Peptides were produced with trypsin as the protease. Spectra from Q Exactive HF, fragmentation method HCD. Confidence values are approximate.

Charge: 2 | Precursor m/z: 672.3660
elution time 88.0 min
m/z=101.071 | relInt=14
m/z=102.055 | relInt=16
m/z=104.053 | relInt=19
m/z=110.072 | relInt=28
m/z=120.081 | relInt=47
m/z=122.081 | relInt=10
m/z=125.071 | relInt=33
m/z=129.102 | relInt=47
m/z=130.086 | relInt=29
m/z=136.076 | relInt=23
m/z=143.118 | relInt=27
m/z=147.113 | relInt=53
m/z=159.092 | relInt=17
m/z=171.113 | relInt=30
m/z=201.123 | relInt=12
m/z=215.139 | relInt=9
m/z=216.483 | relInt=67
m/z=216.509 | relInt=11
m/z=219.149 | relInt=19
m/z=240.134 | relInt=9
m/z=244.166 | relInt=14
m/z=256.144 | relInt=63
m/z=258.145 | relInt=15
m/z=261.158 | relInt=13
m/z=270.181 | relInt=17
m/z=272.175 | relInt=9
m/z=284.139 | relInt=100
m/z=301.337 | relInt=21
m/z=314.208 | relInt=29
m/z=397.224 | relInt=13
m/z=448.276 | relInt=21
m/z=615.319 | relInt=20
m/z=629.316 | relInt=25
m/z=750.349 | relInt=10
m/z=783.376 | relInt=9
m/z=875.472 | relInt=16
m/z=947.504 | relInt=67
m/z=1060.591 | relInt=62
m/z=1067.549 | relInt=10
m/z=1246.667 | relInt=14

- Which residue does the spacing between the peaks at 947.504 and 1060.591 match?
  The separation is 113.087, consistent with leucine or isoleucine (L/I) at residue mass 113.084.

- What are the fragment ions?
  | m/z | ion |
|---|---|
| 284.139 | b(2) |
| 947.504 | y(9) |
| 256.144 | a(2) |
| 1060.591 | y(10) |
| 147.113 | y(1) |
| 129.102 | y(1)-H2O |
| 171.113 | int. LG |
| 130.086 | y(1)-NH3 |
| 143.118 | int. LG-CO |
| 448.276 | y(4) |
| 615.319 | y(11)-NH3 2+ |
| 159.092 | imm W |
| 102.055 | imm E |
| 1246.667 | y(11) |
| 397.224 | b(3) |
| 201.123 | int. IS |
| 215.139 | int. TL |

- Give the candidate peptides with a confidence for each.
  PWLGEEAISTLK (99%)